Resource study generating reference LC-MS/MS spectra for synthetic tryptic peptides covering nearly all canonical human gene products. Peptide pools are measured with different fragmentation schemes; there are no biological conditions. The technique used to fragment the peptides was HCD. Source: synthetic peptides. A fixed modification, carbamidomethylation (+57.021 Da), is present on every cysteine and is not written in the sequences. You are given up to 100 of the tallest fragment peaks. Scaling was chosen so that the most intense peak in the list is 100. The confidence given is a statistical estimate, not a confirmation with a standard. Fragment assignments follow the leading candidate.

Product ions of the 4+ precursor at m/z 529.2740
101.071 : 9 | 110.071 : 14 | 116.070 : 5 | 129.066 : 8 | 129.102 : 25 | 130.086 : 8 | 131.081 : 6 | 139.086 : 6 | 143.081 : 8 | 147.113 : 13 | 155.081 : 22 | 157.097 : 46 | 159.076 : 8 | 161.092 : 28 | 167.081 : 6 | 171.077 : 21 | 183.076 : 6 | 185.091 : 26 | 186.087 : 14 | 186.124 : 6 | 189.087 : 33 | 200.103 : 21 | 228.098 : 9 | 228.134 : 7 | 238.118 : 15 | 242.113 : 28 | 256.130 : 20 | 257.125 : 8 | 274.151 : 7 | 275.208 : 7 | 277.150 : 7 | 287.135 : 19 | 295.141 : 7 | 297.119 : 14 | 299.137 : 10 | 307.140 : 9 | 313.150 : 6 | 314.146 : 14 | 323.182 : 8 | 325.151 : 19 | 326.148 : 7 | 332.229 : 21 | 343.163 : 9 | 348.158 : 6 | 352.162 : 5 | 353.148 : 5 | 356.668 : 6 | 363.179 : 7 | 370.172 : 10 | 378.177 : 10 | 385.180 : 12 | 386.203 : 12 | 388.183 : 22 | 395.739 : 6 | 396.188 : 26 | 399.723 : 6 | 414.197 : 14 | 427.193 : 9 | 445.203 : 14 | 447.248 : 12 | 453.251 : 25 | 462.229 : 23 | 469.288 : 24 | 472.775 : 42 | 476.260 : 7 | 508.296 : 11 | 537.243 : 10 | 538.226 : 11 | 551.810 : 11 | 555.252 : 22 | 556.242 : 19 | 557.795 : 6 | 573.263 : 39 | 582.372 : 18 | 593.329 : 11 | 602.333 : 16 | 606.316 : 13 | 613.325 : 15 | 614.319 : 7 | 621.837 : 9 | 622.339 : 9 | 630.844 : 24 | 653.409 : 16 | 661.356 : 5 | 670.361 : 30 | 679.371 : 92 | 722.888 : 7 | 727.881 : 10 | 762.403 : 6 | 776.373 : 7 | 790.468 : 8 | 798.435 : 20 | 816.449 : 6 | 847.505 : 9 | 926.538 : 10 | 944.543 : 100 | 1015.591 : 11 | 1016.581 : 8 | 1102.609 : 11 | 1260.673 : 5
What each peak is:
- 101.071: Imm-Q
- 110.071: Imm-H
- 129.102: y(1)-18
- 130.086: y(1)-17
- 131.081: int. SA-28
- 147.113: y(1)
- 155.081: int. PG
- 157.097: int. PS-28
- 159.076: int. SA
- 161.092: a(2)
- 167.081: int. PS-18
- 171.077: b(2)-18
- 185.091: int. PS
- 186.087: int. QG
- 186.124: int. GK
- 189.087: b(2)
- 200.103: int. AQ
- 238.118: int. PGT-18
- 242.113: b(3)-18
- 256.130: int. PGT
- 257.125: int. AQG
- 275.208: y(2)
- 287.135: int. SAQ
- 295.141: int. QPS-18
- 313.150: int. QPS
- 314.146: int. QGQ
- 323.182: int. HGK
- 332.229: y(3)
- 343.163: int. SPGT
- 363.179: int. APGH
- 370.172: b(4)-18
- 385.180: int. AQGQ
- 388.183: b(4)
- 395.739: y(7)^2+
- 414.197: int. PGTSA
- 427.193: b(5)-18
- 445.203: b(5)
- 453.251: y(14)^3+
- 469.288: y(4)
- 472.775: y(9)^2+
- 476.260: int. PGHAL
- 508.296: y(10)^2+
- 551.810: y(11)^2+
- 555.252: b(6)-18
- 573.263: b(6)
- 582.372: y(5)
- 593.329: y(12)-18^2+
- 602.333: y(12)^2+
- 613.325: int. PGHALH
- 621.837: y(13)-18^2+
- 622.339: y(13)-18^2+ 13C
- 630.844: y(13)^2+
- 653.409: y(6)
- 670.361: y(14)-18^2+
- 679.371: y(14)^2+
- 722.888: y(15)^2+
- 762.403: y(16)-18^2+
- 790.468: y(7)
- 944.543: y(9)
- 1102.609: y(11)
- 1260.673: y(13)
Sequences that fit: {"TSAQGQPSPGTSAPGHALHGKK": "high, 99%"}
Precursor error: +0.2 ppm; Explained intensity: 74%; Residues the ladder does not order: T1-S2, A3-Q4, P14-G15